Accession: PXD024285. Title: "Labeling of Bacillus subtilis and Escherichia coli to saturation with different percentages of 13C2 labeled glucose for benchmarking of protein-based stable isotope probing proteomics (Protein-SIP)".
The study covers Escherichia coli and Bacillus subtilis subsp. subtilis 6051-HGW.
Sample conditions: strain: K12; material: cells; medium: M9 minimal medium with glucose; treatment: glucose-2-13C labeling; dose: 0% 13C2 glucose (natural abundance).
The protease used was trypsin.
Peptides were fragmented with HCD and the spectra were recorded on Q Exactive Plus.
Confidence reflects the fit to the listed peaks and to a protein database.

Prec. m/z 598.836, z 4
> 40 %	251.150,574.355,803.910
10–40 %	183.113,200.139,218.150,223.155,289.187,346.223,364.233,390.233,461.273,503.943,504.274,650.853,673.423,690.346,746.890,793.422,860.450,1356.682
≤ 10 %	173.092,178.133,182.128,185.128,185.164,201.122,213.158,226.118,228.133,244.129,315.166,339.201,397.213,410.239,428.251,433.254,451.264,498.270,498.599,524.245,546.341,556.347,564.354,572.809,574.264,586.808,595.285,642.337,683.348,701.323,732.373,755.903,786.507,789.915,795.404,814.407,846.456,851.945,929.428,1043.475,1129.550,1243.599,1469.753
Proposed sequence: HIISINDLSRDDLNLVLATAAK
Certainty: 99%
Bond coverage: 14 of 21 | Taxon: Escherichia coli | Neutral mass: 2391.315 Da
Assignments:
  574.355 y6
  803.910 b14++
  251.150 b2
  461.273 y5
  223.155 a2
  673.423 y7
  690.346 b12++
  860.450 b15++
  390.233 y4
  746.890 b13++
  346.223 b3-H2O
  364.233 b3
  289.187 y3
  793.422 b7
  218.150 y2
  200.139 y2-H2O
  795.404 b14-NH3++
  185.164 int(LV-CO)
  315.166 int(SIN)
  451.264 b4
  786.507 y8
  546.341 b5-H2O
  185.128 int(LA)
  851.945 b15-NH3++
  213.158 int(LV)
  173.092 int(AT)
  433.254 b4-H2O
  428.251 int(ISIN)
  201.122 y2-NH3
  564.354 b5
  556.347 y6-H2O
  226.118 int(ATA-H2O)
  397.213 b7++
  244.129 int(ATA)
  228.133 int(IN)